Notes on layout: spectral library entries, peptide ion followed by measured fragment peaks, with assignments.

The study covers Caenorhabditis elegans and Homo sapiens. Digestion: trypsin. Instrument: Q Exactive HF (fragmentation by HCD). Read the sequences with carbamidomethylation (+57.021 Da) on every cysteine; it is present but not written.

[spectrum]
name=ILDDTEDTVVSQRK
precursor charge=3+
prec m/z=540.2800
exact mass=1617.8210
"m/z","I(rel) (%)","assignment"
"120.081","9",""
"129.102","23","y1-H2O"
"130.086","19","y1-NH3"
"136.076","11",""
"147.113","23","y1"
"175.119","43",""
"183.149","11",""
"189.087","20",""
"191.085","14",""
"199.070","12",""
"199.180","100","a2"
"211.143","11",""
"217.082","22",""
"227.175","19","b2"
"231.097","11",""
"244.165","18",""
"258.089","9",""
"260.197","11",""
"288.202","11",""
"314.097","9",""
"320.089","9",""
"346.123","14","DTE internal"
"383.215","14",""
"397.255","9",""
"404.187","12",""
"456.256","15",""
"517.272","20",""
"518.304","31","y4"
"617.371","35","y5"
"630.357","23",""
"716.442","18","y6"
"731.414","9",""
"739.347","30",""
"770.414","9",""
"817.485","19","y7"
"876.404","10",""
"885.441","20",""
"932.513","19","y8"
"949.434","16",""
"1061.561","9","y9"
Assignment confidence: confident

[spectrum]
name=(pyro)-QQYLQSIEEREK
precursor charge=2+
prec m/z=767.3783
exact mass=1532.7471
"m/z","I(rel) (%)","assignment"
"110.071","14",""
"129.102","12","y1-H2O"
"130.086","10","y1-NH3"
"136.075","100","imm(Y)"
"147.112","22","y1"
"171.112","33",""
"181.097","24",""
"199.107","32",""
"199.180","60",""
"227.174","12",""
"240.097","27","b2"
"245.127","12",""
"249.158","10",""
"261.122","11",""
"294.180","14",""
"303.657","11",""
"310.174","13",""
"359.264","15",""
"360.193","20",""
"375.165","25","a3"
"403.160","92","b3"
"408.189","24",""
"447.235","17",""
"473.276","10",""
"479.265","19",""
"507.258","29",""
"516.245","21","b4"
"561.298","15","y4"
"654.316","19",""
"690.338","25","y5"
"738.354","14",""
"803.423","14","y6"
"867.399","15",""
"890.453","60","y7"
"996.442","22",""
"1001.488","16","y8-NH3"
"1018.513","33","y8"
"1109.520","23",""
"1210.570","16",""
"1307.620","21",""
Assignment confidence: confident